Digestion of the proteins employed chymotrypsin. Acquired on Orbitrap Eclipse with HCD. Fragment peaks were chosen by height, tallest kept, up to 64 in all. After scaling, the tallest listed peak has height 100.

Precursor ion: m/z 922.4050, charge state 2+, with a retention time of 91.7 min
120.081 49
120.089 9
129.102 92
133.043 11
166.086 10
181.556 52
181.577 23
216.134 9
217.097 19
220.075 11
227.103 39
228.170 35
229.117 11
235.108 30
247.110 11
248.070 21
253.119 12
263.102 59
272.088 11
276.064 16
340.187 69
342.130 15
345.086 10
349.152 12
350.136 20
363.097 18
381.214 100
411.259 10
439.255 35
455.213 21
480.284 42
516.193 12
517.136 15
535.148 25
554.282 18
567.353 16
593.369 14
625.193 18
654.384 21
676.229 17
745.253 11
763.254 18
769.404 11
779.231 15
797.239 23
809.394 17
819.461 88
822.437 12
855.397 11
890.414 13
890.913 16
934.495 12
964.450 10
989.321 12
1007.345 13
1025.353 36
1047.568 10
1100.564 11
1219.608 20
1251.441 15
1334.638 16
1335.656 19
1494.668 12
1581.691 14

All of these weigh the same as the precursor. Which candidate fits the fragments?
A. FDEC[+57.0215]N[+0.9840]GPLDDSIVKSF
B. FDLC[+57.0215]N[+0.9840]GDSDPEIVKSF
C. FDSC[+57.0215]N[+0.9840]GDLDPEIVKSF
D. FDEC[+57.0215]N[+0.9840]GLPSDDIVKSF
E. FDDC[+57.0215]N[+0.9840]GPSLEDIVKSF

C
Matched b and y ions: 8 for A, 11 for B, 18 for C, 8 for D and 8 for E.

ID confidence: almost certain
Peaks accounted for: 120.08 = Imm-F; 133.04 = Imm-C(cam); 166.09 = y1; 216.13 = internal KS; 220.08 = internal SC[+57.0215]-28; 227.10 = internal PE; 228.17 = internal VK; 229.12 = internal DL; 235.11 = a2; 248.07 = internal SC[+57.0215]; 253.12 = y2; 263.10 = b2; 276.06 = internal C[+57.0215]N[+0.9840]; 340.19 = internal PEI; 342.13 = internal DPE; 345.09 = internal DSC[+57.0215]-18; 350.14 = b3; 363.10 = internal DSC[+57.0215]; 381.21 = y3; 439.26 = internal PEIV; 455.21 = internal LDPE; 480.28 = y4; 567.35 = internal PEIVK; 593.37 = y5; 625.19 = b5; 654.38 = internal PEIVKS; 779.23 = b7-18; 797.24 = b7; 819.46 = y7; 934.50 = y8; 1007.35 = b9-18; 1025.35 = b9; 1047.57 = y9; 1219.61 = y11; 1251.44 = b11; 1334.64 = y12; 1494.67 = y13; 1581.69 = y14